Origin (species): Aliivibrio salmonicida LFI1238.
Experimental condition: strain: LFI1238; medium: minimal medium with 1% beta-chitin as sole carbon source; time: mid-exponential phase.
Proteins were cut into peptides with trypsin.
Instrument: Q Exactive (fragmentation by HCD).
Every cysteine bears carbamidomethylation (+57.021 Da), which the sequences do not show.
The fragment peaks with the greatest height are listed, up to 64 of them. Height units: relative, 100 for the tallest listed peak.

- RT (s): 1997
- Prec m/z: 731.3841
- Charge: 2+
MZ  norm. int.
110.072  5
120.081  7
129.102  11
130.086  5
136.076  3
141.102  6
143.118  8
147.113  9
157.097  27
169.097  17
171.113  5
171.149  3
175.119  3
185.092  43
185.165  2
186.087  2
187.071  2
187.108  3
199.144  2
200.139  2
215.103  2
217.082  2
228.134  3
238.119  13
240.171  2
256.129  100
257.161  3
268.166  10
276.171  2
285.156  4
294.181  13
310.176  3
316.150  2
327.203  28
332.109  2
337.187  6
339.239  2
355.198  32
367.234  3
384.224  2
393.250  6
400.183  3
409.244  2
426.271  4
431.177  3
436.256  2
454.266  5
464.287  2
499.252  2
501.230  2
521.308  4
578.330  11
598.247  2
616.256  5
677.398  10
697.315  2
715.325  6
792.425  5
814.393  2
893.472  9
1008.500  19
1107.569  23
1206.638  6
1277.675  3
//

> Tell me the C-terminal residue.
Residue: lysine (K).

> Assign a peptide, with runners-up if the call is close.
SPAVVDTDVGGAVFK
P(correct): 0.99

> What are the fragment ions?
b(3) 256.129
b(2) 185.092
b(4) 355.198
a(4) 327.203
a(2) 157.097
y(11) 1107.569
y(10) 1008.500
int(PA) 169.097
y(2) 294.181
b(3)-18 238.119
y(6) 578.330
y(1)-18 129.102
int(PAV) 268.166
y(7) 677.398
y(9) 893.472
y(1) 147.113
int(AV-28) 143.118
imm. F 120.081
b(4)-18 337.187
int(PA-28) 141.102
y(3) 393.250
y(12) 1206.638
b(5) 454.266
int(AV) 171.113
y(1)-17 130.086
y(8) 792.425
y(5) 521.308
a(5) 426.271
int(VGGA) 285.156
y(13) 1277.675
a(3) 228.134
int(VD-28) 187.108
int(VDTD) 431.177
int(VV-28) 171.149
int(PAVV) 367.234
y(4) 464.287
y(2)-18 276.171
int(VD) 215.103
int(VV) 199.144
b(5)-18 436.256
int(GGA) 186.087
int(VDT) 316.150
int(DTD) 332.109
int(DT) 217.082

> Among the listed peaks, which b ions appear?
b2, b3, b4 and b5.

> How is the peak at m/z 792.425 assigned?
m/z 792.425 represents y(8), namely the last 8 residues (DVGGAVFK), charge 1+.

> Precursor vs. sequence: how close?
Since the calculated m/z is 731.3828, the error works out to +1.7 ppm.

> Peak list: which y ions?
y1, y2, y3, y4, y5, y6, y7, y8, y9, y10, y11, y12 and y13.